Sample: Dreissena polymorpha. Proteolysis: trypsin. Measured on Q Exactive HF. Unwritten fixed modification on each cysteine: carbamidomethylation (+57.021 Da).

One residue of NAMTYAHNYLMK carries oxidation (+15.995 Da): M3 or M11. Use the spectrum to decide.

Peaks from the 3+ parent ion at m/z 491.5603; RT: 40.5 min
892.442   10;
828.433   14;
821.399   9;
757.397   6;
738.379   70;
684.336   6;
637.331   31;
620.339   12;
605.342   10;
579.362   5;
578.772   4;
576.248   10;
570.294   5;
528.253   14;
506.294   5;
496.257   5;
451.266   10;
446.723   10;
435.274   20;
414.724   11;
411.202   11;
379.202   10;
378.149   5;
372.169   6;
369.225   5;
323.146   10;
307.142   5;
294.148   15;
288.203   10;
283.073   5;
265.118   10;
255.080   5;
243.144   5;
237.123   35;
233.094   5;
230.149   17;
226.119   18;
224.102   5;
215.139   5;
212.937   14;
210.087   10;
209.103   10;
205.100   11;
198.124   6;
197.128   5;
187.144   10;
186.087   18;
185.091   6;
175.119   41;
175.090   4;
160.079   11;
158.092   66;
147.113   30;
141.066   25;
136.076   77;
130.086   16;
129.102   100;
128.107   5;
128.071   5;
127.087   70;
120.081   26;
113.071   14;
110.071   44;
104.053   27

What is seen for y2+ at 294.148, y6++ at 411.202 and y8++ at 528.253 fits M11 and does not fit M3. It sits on M11: NAMTYAHNYLM[Oxidation]K.

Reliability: 0.99
Annotation: 104.053 Imm-M, 110.071 Imm-H, 129.102 y1-H2O+, 130.086 y1-NH3+, 136.076 Imm-Y, 147.113 y1+, 158.092 a2+, 186.087 b2+, 230.149 y2-CH4SO+, 294.148 y2+, 323.146 int(AHN), 372.169 int(YAH), 379.202 y6-CH4SO++, 411.202 y6++, 414.724 y7-CH4SO++, 446.723 y7++, 496.257 y8-CH4SO++, 506.294 y4-CH4SO+, 528.253 y8++, 570.294 y4+, 578.772 y9++, 620.339 y5-CH4SO+, 684.336 y5+, 757.397 y6-CH4SO+, 821.399 y6+, 828.433 y7-CH4SO+, 892.442 y7+